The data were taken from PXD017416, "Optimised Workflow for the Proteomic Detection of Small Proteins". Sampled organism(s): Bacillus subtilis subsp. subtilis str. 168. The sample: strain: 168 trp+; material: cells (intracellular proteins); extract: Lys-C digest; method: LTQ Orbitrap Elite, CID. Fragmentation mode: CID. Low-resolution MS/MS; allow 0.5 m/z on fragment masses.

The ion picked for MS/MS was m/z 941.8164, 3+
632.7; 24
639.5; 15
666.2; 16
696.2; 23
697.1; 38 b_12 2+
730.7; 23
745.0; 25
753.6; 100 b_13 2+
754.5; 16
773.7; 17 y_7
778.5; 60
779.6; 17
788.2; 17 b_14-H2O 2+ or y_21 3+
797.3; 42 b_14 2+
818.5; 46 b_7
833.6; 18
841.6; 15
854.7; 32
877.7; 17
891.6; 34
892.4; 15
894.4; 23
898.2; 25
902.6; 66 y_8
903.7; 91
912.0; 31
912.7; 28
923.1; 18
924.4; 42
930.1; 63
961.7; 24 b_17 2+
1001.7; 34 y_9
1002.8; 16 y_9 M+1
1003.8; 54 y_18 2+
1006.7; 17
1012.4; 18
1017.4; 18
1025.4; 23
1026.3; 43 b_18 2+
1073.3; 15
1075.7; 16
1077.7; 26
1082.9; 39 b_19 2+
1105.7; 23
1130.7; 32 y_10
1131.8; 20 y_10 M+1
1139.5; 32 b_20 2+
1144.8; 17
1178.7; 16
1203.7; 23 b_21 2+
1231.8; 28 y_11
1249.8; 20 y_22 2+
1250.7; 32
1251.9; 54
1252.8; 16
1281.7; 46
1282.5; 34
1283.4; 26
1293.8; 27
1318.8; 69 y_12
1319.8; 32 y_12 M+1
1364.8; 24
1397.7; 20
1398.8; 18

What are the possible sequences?
DPIHRQAPSFDQLSTEVEILETGIK
Est. probability: 0.99